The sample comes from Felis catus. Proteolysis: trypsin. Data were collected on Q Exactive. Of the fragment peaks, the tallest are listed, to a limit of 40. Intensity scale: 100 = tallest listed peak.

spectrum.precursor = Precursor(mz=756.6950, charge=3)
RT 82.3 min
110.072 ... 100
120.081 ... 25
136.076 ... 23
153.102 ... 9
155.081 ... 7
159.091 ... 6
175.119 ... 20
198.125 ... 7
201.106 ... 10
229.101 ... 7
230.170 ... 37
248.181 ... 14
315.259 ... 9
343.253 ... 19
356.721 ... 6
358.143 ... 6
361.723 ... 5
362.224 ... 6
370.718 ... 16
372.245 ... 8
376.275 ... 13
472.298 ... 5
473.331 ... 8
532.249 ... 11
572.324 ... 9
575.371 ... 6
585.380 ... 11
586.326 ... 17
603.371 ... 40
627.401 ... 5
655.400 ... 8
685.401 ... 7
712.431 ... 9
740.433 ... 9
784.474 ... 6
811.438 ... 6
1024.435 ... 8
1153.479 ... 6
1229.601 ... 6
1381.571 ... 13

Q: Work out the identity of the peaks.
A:
175.119 y1 +R
532.249 y4 +NQD
1024.435 y8
1153.479 y9 +E
1381.571 y11 +PM
343.253 b1 +[TMT6plex]-I
603.371 b3 +PY
740.433 b4 +H
370.718 b4^2+
315.259 a1
575.371 a3
712.431 a4
201.106 int PM-CO
229.101 int PM
358.143 int PME
110.072 imm H
120.081 imm F
136.076 imm Y
230.170 intact tag

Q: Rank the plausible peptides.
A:
1) [TMT6plex]-IPYHFPMEFTEDNQDR - secure

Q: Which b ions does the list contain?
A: b1, b3 and b4.